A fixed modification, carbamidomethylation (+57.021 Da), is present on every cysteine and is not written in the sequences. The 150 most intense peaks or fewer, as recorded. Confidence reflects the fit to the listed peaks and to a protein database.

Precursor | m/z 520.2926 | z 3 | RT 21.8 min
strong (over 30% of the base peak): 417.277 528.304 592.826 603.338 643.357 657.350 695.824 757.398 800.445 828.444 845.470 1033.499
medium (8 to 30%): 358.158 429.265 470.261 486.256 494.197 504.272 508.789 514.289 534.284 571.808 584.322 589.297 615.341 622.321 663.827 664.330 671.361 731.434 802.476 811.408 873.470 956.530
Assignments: y4 = 504.27 | y5 +V = 603.34 | y6 +K = 731.43 | y7 +A = 802.48 | y10++ +PEN = 571.81 | b5 = 643.36 | b6 +N = 757.40 | b7 +A = 828.44 | b8 +K = 956.53 | b9++ +V = 528.30 | b10++ +E = 592.83 | b11++ +E = 657.35 | y4-H2O = 486.26 | b7-NH3 = 811.41 | b8-NH3++ = 470.26 | b10-NH3++ = 584.32 | a7 = 800.45 | precursor-H2O+++ = 514.29
Potential peptides:
* FRLPENAKVEEVK: 99%
Modified residues: none; Chemical formula: C70H115N19O21; Matched intensity: 66%; Bonds covered: 8 of 12; Precursor neutral mass: 1557.856 Da

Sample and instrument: The sample was obtained from Arabidopsis thaliana. Experimental condition: material: rosette leaf, StrepTactin affinity eluate. Proteolytic enzyme: trypsin. Instrument: Q Exactive.